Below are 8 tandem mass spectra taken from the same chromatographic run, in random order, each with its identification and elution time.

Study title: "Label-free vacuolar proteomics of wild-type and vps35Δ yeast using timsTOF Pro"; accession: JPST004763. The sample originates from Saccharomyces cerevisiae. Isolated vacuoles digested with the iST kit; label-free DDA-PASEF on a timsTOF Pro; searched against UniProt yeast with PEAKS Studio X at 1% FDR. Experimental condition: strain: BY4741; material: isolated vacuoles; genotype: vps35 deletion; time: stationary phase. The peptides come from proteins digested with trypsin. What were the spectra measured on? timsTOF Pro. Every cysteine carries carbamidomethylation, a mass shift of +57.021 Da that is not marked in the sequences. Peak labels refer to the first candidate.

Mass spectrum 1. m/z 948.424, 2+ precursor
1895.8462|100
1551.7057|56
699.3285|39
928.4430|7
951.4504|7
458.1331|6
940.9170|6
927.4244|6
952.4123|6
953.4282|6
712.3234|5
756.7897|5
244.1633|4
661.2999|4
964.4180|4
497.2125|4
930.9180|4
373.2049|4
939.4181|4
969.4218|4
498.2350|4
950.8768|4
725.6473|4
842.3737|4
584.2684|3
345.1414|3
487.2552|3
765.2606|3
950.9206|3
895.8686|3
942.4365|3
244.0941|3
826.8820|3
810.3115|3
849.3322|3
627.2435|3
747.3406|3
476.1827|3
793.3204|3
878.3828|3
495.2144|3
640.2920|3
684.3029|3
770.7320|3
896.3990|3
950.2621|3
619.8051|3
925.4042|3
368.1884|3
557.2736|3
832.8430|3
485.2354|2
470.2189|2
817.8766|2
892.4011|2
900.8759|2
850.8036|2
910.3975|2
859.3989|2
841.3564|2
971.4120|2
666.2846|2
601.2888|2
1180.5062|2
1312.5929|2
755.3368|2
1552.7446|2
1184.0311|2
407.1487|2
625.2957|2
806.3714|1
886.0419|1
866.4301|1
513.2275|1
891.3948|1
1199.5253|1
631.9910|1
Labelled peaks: 244.1633 is y2; 373.2049 is y3; 487.2552 is y4; 699.3285 is y6; 927.4244 is y8; 1312.5929 is y11; 1551.7057 is y14; 826.8820 is y15++; 891.3948 is y16++; 244.0941 is b2; 345.1414 is b3; 513.2275 is b5; 584.2684 is b6; 712.3234 is b7; 841.3564 is b8; 969.4218 is b9; 470.2189 is y4-NH3; 910.3975 is y8-NH3; 817.8766 is y15-H2O++; 495.2144 is b5-H2O; 952.4123 is b9-NH3; 1180.5062 is b11-NH3; 485.2354 is a5; 939.4181 is parent-H2O++; 1895.8462 is parent; 625.2957 is PAAQEQ internal
Top candidate: NETPAAQEQPMPDNEPK
Certainty: 99%
tR = 9.4 min

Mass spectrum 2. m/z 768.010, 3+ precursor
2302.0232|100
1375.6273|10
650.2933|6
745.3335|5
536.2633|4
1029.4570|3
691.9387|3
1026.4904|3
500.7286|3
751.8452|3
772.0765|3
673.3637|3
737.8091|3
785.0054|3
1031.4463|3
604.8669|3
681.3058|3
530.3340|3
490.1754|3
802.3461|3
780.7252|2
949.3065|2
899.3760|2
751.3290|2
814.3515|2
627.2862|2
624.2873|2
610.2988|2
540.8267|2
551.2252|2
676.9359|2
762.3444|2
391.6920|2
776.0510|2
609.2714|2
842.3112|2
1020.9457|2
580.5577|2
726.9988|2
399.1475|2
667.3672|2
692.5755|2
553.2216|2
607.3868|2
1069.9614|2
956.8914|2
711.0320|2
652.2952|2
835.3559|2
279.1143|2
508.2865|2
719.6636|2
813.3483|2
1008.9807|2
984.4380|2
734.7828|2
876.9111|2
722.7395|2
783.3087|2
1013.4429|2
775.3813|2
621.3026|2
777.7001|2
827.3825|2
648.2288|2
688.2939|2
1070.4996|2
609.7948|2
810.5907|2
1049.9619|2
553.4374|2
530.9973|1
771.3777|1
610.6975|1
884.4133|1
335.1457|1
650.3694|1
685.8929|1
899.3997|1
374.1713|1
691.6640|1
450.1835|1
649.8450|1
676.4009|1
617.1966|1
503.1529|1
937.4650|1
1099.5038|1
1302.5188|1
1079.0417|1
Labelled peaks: 335.1457 is y2; 450.1835 is y3; 551.2252 is y4; 650.2933 is y5; 813.3483 is y6; 1029.4570 is y16++; 374.1713 is b3; 802.3461 is b6; 899.3997 is b7; 500.7286 is b8++; 1099.5038 is b9; 1375.6273 is b11; 745.3335 is b12++; 984.4380 is b16++; 1020.9457 is y16-NH3++; 762.3444 is parent-NH3+++; 2302.0232 is parent
Top candidate: FPEQYHPTVFENYVTDCR
Certainty: 99%
tR = 17.5 min

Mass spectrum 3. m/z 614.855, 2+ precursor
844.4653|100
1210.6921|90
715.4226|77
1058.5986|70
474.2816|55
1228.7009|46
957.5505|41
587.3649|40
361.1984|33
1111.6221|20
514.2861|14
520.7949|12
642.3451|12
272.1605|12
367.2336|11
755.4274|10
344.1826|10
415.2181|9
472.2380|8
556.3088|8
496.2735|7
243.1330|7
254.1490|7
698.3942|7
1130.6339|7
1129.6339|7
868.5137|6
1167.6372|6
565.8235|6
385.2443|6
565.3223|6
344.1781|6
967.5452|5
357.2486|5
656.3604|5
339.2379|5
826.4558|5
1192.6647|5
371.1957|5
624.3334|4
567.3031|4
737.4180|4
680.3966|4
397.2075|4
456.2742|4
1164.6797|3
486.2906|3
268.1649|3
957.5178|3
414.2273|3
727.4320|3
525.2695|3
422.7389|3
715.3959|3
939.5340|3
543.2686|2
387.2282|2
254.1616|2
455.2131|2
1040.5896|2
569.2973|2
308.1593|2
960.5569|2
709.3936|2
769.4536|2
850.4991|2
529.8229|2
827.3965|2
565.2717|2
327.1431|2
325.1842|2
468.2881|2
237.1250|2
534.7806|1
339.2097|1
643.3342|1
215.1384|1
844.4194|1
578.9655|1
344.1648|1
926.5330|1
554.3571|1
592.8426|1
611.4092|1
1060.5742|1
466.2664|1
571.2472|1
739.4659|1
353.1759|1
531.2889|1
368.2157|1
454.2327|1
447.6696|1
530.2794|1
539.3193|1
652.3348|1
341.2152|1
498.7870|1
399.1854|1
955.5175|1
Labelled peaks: 361.1984 is y2; 474.2816 is y3; 587.3649 is y4; 715.4226 is y5; 844.4653 is y6; 422.7389 is y6++; 957.5505 is y7; 1058.5986 is y8; 1129.6339 is y9; 565.3223 is y9++; 272.1605 is b3; 385.2443 is b4; 514.2861 is b5; 642.3451 is b6; 755.4274 is b7; 868.5137 is b8; 456.2742 is y3-H2O; 698.3942 is y5-NH3; 826.4558 is y6-H2O; 414.2273 is y6-NH3++; 939.5340 is y7-H2O; 1040.5896 is y8-H2O; 520.7949 is y8-H2O++; 1111.6221 is y9-H2O; 254.1490 is b3-H2O; 367.2336 is b4-H2O; 496.2735 is b5-H2O; 624.3334 is b6-H2O; 737.4180 is b7-H2O; 850.4991 is b8-H2O; 357.2486 is a4; 486.2906 is a5; 727.4320 is a7; 1228.7009 is parent; 215.1384 is TL internal; 243.1330 is LE internal; 344.1826 is TLE internal; 415.2181 is ATLE internal; 472.2380 is TLEQ internal; 565.8235 is y9++ 13C; 1130.6339 is y9 13C
Top candidate: VATLEQILWR
Certainty: 99%
tR = 22.5 min

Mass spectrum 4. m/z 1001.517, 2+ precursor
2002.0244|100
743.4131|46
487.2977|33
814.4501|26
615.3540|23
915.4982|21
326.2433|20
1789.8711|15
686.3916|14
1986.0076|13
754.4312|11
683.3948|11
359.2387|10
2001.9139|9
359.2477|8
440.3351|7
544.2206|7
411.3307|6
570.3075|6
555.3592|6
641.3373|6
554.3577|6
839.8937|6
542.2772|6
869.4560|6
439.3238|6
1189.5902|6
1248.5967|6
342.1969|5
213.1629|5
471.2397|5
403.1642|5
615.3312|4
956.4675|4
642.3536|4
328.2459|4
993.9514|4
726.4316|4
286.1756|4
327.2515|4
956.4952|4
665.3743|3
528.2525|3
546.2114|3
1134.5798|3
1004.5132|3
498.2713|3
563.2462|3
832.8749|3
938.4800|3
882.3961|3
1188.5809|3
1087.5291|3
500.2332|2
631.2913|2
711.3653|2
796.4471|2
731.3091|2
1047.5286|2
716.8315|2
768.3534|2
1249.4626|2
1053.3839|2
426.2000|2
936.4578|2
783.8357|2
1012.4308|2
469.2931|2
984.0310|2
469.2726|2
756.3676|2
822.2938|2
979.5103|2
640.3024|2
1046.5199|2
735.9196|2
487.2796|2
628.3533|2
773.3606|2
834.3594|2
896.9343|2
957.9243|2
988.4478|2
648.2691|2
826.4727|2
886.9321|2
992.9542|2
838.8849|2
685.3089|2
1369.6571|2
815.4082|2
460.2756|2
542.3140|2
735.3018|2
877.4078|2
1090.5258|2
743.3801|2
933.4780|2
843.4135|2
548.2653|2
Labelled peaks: 359.2387 is y3; 487.2977 is y4; 615.3540 is y5; 686.3916 is y6; 743.4131 is y7; 814.4501 is y8; 915.4982 is y9; 1248.5967 is y12; 1789.8711 is y17; 326.2433 is b3; 439.3238 is b4; 554.3577 is b5; 683.3948 is b6; 754.4312 is b7; 869.4560 is b8; 956.4952 is b9; 1087.5291 is b10; 1188.5809 is b11; 886.9321 is y17-NH3++; 936.4578 is y18-NH3++; 938.4800 is b9-H2O; 1369.6571 is b14-H2O; 411.3307 is a4; 2002.0244 is parent; 471.2397 is ILDE internal
Top candidate: IVILDEADSMTAGAQQALR
Certainty: 99%
tR = 20.6 min

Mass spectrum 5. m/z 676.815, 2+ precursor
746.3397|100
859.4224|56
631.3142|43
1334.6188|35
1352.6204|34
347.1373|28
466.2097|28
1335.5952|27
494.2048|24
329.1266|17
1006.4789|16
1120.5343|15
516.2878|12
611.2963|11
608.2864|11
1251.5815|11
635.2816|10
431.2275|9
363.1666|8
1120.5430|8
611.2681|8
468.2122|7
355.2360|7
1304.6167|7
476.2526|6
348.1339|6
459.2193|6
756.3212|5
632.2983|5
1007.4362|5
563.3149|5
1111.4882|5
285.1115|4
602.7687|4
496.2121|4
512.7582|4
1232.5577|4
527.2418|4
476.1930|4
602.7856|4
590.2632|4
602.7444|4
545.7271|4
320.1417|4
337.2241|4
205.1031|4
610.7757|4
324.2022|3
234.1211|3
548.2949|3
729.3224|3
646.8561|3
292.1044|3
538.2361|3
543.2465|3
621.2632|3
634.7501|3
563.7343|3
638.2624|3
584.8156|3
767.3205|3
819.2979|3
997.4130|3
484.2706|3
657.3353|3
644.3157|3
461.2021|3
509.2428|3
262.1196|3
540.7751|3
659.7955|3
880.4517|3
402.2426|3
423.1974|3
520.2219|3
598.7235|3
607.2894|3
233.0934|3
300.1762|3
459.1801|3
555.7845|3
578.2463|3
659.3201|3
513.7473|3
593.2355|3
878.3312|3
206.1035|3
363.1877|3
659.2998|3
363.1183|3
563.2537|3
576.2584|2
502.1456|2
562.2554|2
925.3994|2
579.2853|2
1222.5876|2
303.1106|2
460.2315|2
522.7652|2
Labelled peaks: 402.2426 is y3; 516.2878 is y4; 631.3142 is y5; 746.3397 is y6; 859.4224 is y7; 1120.5343 is y9; 611.2963 is y10++; 233.0934 is b2; 347.1373 is b3; 494.2048 is b4; 607.2894 is b5; 602.7856 is y10-NH3++; 329.1266 is b3-H2O; 476.1930 is b4-H2O; 590.2632 is b5-NH3; 466.2097 is a4; 1352.6204 is parent; 234.1211 is NF-CO internal; 262.1196 is NF internal; 363.1666 is TNF internal
Top candidate: MTNFLDDNQVR
Certainty: 99%
tR = 15.5 min

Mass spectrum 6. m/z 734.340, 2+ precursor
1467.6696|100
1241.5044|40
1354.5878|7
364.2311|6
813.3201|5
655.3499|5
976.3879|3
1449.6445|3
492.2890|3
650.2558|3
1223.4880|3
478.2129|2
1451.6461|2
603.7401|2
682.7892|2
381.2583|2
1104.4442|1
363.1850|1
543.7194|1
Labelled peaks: 363.1850 is y3; 478.2129 is y4; 650.2558 is y6; 813.3201 is y7; 976.3879 is y8; 1104.4442 is y9; 1241.5044 is y10; 1354.5878 is y11; 364.2311 is b3; 492.2890 is b4; 655.3499 is b5; 543.7194 is y9-H2O++; 1223.4880 is y10-H2O; 1467.6696 is parent
Top candidate: LLHQYYGDDESK
Certainty: 99%
tR = 9.3 min

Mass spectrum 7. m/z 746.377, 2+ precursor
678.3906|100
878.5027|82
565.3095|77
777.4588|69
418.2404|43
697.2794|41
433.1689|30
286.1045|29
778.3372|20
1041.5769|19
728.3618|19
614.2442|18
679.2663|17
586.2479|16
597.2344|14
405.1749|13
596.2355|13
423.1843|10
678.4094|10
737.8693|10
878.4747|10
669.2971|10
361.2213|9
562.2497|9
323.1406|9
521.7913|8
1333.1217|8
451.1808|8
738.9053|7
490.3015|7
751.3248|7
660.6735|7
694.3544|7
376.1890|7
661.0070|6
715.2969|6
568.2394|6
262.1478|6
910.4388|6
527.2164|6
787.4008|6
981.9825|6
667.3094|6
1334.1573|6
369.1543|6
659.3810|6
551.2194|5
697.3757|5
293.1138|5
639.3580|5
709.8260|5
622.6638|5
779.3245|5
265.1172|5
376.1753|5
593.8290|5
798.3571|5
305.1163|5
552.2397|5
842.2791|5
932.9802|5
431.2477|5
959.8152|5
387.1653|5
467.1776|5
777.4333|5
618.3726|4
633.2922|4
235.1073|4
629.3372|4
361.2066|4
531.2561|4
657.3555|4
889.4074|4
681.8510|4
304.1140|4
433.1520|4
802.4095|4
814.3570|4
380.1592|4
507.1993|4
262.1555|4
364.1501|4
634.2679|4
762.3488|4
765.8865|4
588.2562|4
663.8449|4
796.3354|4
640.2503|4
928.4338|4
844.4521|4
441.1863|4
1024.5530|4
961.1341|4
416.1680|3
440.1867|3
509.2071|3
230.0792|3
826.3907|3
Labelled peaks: 262.1478 is y2; 361.2213 is y3; 418.2404 is y4; 565.3095 is y5; 678.3906 is y6; 777.4588 is y7; 878.5027 is y8; 1041.5769 is y9; 681.8510 is y12++; 304.1140 is b3; 451.1808 is b4; 614.2442 is b5; 715.2969 is b6; 814.3570 is b7; 431.2477 is y8-NH3++; 1024.5530 is y9-NH3; 629.3372 is y11-H2O++; 286.1045 is b3-H2O; 433.1689 is b4-H2O; 596.2355 is b5-H2O; 697.2794 is b6-H2O; 796.3354 is b7-H2O; 423.1843 is a4; 586.2479 is a5; 737.8693 is parent-NH3++; 235.1073 is SF internal; 265.1172 is YT internal
Top candidate: ESSFYTVLFGVSR
Certainty: 99%
tR = 23.8 min

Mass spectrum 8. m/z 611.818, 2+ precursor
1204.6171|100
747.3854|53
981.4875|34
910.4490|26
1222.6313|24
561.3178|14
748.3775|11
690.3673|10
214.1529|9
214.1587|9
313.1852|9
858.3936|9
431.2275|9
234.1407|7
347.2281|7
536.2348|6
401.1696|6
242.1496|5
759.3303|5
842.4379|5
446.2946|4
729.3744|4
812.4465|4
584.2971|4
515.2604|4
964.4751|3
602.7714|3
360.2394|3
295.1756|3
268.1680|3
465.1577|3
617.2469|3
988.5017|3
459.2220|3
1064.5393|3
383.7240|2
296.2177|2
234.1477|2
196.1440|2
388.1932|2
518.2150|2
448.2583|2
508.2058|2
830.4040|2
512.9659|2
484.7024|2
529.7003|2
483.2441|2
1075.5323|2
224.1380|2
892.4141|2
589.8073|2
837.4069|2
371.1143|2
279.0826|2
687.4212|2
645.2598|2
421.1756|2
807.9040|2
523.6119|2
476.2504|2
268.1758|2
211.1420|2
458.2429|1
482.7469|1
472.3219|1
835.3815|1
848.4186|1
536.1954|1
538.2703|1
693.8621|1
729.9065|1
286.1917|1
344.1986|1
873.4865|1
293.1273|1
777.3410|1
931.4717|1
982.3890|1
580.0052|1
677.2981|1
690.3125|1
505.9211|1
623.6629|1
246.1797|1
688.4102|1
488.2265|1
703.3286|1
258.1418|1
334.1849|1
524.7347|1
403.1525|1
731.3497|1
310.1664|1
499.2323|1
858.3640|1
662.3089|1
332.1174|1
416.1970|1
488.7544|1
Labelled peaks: 234.1477 is y2; 347.2281 is y3; 446.2946 is y4; 561.3178 is y5; 690.3673 is y6; 747.3854 is y7; 910.4490 is y8; 981.4875 is y9; 242.1496 is b2; 313.1852 is b3; 476.2504 is b4; 662.3089 is b6; 777.3410 is b7; 729.3744 is y7-H2O; 964.4751 is y9-NH3; 224.1380 is b2-H2O; 295.1756 is b3-H2O; 458.2429 is b4-H2O; 459.2220 is b4-NH3; 515.2604 is b5-H2O; 759.3303 is b7-H2O; 858.3936 is b8-H2O; 214.1529 is a2; 1222.6313 is parent; 465.1577 is YGED internal
Top candidate: QLAYGEDVISK
Certainty: 99%
tR = 13.4 min